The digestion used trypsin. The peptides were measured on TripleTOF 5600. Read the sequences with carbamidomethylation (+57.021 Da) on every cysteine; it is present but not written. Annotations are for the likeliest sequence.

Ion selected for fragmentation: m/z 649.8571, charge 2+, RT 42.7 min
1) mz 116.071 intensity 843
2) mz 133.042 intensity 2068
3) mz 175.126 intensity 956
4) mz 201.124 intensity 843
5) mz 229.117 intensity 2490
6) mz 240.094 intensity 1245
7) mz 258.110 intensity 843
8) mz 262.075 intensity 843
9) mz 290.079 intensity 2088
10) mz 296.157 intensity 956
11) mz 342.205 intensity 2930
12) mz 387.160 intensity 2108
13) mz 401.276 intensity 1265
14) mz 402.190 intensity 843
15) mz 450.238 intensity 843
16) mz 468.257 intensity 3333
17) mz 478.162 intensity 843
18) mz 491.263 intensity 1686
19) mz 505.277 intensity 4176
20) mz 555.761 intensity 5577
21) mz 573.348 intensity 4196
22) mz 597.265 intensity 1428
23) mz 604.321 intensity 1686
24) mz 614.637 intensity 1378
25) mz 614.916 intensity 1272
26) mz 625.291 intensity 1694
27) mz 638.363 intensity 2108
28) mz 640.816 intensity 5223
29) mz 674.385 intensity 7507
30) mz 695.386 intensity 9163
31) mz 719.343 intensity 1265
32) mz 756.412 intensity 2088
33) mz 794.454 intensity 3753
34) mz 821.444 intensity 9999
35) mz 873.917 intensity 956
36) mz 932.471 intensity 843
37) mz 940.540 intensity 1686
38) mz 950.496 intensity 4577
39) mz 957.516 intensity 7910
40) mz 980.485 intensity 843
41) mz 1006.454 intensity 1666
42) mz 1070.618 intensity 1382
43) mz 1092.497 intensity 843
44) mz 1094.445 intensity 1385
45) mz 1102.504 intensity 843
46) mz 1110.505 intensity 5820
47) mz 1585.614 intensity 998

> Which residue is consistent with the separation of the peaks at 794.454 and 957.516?
A difference of 163.062 is observed; it matches tyrosine (Y), residue mass 163.063.

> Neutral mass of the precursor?
Applying (m/z − 1.00728) × 2 yields 1297.700 Da.

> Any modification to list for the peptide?
No, none.

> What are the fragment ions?
468.257  y4
638.363  y6 +GL
695.386  y7 +G
794.454  y8 +V
957.516  y9 +Y
229.117  b2 +DL
342.205  b3 +I
201.124  a2

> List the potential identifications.
DLIYVGGLPHSK - 99%

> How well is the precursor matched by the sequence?
The error is -2.6 ppm relative to the theoretical m/z of 649.8588.

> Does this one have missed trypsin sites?
No missed sites.

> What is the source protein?
Laminin subunit alpha-1 (Lama1, P19137), residues 2439 to 2450.